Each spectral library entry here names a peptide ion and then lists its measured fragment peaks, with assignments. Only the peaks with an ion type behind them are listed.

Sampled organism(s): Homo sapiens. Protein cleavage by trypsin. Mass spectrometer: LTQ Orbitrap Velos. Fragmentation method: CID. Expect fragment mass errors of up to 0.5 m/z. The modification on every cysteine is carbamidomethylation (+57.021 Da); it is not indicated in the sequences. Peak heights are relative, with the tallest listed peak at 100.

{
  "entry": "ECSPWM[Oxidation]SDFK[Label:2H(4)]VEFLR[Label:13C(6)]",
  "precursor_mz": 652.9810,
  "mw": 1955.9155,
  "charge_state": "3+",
  "peak_mz": [441.29,474.03,474.84,527.81,570.27,571.14,575.90,669.43,670.37,742.34,791.02,834.16],
  "abundance": [7,7,22,43,17,5,23,15,5,9,100,42],
  "ion": ["y3","b4","y7++","y12+++","y4","y4 isotope","y9++","y5","y5 isotope","y11++","y12++","y13++"]
}
Confidence in the match: confident

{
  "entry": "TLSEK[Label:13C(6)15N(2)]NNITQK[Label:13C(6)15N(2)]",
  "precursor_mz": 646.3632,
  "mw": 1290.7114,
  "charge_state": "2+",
  "peak_mz": [265.20,384.33,431.02,539.38,567.28,725.35,726.42,778.42,861.61,862.50,990.56,1009.62,1060.55,1077.43,1078.56,1137.61,1138.52],
  "abundance": [16,16,12,100,25,41,19,15,40,15,18,28,13,46,33,29,15],
  "ion": ["y2-H2O","y3","b4","y9++","b5","y6","y6 isotope","b7-NH3","y7","y7 isotope","y8","b9","y9-NH3","y9","y9 isotope","b10","b10 isotope"]
}
Confidence in the match: confident

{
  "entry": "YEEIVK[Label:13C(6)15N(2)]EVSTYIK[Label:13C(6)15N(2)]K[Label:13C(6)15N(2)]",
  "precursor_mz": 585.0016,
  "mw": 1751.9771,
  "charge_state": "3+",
  "peak_mz": [265.10,293.13,422.22,666.34,731.10,755.41,756.46,795.58,854.51],
  "abundance": [16,8,9,17,100,23,12,35,10],
  "ion": ["a2","b2","b3","y11++ or b11-H2O++","y12++","y6","y6 isotope","y13++","y7"]
}
Confidence in the match: confident

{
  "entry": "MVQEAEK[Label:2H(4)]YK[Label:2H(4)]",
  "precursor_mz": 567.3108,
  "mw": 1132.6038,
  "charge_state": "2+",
  "peak_mz": [203.06,359.02,443.45,446.36,502.03,646.39,647.47,670.31,757.40,775.44,776.44,885.51,886.43,887.42,903.43,904.43,1002.47],
  "abundance": [25,19,100,15,27,29,11,15,12,39,16,15,23,17,51,23,15],
  "ion": ["a2","b3","y7-H2O++","y3","y8++","y5","y5 isotope","b6-H2O","y6-H2O","y6","y6 isotope","y7-H2O","y7-NH3","y7-NH3 isotope","y7","y7 isotope","y8"]
}
Confidence in the match: confident